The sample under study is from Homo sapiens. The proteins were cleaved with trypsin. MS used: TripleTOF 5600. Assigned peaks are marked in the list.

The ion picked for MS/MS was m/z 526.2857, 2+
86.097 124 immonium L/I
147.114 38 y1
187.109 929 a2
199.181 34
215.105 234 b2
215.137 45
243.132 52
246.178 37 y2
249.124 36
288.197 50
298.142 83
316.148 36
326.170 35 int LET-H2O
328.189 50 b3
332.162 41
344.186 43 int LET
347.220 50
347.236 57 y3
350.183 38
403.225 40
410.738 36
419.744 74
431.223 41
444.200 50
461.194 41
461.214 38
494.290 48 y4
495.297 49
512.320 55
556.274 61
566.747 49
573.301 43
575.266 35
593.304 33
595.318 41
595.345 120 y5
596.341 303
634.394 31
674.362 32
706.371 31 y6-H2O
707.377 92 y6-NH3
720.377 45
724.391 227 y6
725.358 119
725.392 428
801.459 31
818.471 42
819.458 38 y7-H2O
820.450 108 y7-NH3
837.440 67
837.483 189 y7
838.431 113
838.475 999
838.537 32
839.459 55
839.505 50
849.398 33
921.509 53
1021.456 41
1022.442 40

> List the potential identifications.
DVLETFTVK
P(correct): 99%

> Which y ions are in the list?
y1, y2, y3, y4, y5, y6 and y7.

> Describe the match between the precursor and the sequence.
Theoretical m/z = 526.2871, thus error = -2.7 ppm.